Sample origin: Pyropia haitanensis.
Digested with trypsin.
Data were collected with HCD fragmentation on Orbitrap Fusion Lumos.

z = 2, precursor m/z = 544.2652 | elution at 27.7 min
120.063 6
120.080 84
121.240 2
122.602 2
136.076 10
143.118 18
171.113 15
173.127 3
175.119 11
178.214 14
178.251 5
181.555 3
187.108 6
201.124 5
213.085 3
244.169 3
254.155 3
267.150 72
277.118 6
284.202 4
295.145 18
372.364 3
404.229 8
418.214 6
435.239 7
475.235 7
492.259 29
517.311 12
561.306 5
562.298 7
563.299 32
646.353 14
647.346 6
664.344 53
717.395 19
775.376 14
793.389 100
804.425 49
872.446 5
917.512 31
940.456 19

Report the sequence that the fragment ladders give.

The precursor sits at m/z 544.2652 with charge 2+, so the neutral mass is 1086.516 Da.

y series, read from the C-terminus, starting from water plus a proton (19.018):
y1 175.119: +156.101 = R
y3 435.239: +260.120 = a gap that may be L/I + M(+15.99), or P + Y (this step gives no order)
y4 492.259: +57.020 = G
y5 563.299: +71.040 = A
y6 664.344: +101.045 = T
y7 793.389: +129.045 = E
y8 940.456: +147.067 = F
Spacing between the final y ion and MH+: 147.07 = F

Result: FFETAG[260.120 Da]R, incomplete where a mass is shown.

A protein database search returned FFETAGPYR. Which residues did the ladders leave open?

260.120 = PY (calculated 260.116)
The peptide's calculated mass is 1086.513 Da.

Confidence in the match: 0.99
Ion assignments: {"immonium F": 120.080, "immonium Y": 136.076, "y1": 175.119, "a2": 267.150, "int(FE)": 277.118, "b2": 295.145, "y3-NH3": 418.214, "y3": 435.239, "y4-NH3": 475.235, "y4": 492.259, "y5": 563.299, "y6": 664.344, "y7-H2O": 775.376, "y7": 793.389, "y8": 940.456}